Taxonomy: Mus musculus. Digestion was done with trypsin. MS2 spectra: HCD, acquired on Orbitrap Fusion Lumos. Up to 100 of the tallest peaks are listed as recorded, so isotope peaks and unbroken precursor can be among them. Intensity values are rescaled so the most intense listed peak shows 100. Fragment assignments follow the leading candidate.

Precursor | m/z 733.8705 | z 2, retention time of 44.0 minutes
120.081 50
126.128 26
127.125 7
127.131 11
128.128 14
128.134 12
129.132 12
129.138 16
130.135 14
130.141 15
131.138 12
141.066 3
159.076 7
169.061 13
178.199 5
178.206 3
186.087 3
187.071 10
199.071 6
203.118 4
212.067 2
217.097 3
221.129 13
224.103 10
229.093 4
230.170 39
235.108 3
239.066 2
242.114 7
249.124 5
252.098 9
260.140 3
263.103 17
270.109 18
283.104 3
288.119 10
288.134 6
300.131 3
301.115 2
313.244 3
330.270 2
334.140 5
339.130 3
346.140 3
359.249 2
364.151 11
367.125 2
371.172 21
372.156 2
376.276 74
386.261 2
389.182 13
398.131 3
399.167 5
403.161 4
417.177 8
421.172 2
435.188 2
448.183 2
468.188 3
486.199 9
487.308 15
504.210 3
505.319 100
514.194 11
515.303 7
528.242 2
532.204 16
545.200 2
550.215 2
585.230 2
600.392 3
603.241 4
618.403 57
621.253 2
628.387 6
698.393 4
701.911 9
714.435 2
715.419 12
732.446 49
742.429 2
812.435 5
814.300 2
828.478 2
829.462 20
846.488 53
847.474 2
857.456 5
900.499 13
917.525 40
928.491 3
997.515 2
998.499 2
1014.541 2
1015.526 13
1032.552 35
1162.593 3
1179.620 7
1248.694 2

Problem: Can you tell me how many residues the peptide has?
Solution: The peptide has 11 residues.

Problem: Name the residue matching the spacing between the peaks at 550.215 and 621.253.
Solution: Difference 71.038, in line with alanine (A) (residue mass 71.037).

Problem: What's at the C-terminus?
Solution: K, lysine.

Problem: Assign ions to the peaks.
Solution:
- 376.276: y1 +K[TMT6plex]
- 505.319: y2 +E
- 618.403: y3 +L
- 846.488: y5 +NN
- 917.525: y6 +A
- 1032.552: y7 +D
- 1179.620: y8 +F
- 187.071: b2 +EG
- 288.119: b3 +T
- 435.188: b4 +F
- 550.215: b5 +D
- 621.253: b6 +A
- 359.249: y1-17
- 487.308: y2-18
- 600.392: y3-18
- 714.435: y4-18
- 715.419: y4-17
- 828.478: y5-18
- 829.462: y5-17
- 900.499: y6-17
- 1014.541: y7-18
- 1015.526: y7-17
- 1162.593: y8-17
- 169.061: b2-18
- 270.109: b3-18
- 417.177: b4-18
- 532.204: b5-18
- 603.241: b6-18
- 159.076: a2
- 186.087: int. AN
- 221.129: int. TF-28
- 229.093: int. NN
- 235.108: int. FD-28
- 249.124: int. TF
- 263.103: int. FD
- 300.131: int. ANN
- 301.115: int. DAN
- 334.140: int. FDA
- 346.140: int. TFD-18
- 364.151: int. TFD
- 421.172: int. GTFD
- 448.183: int. FDAN
- 120.081: imm(F)
- 230.170: tag ion
- 126.128: reporter ion
- 127.125: reporter ion
- 127.131: reporter ion
- 128.128: reporter ion
- 128.134: reporter ion
- 129.132: reporter ion
- 129.138: reporter ion
- 130.135: reporter ion
- 130.141: reporter ion
- 131.138: reporter ion

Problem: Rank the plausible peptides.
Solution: EGTFDANNLEK[TMT6plex]
Confidence: confident, 99%

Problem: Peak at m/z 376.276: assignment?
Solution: At m/z 376.276: y1, corresponding to the last residue (K), charge 1+.

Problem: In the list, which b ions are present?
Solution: b2, b3, b4, b5 and b6.

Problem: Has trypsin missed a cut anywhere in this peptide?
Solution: No site was missed.

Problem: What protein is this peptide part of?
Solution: Large ribosomal subunit protein mL41 (Mrpl41, Q9CQN7), residues 104 to 114.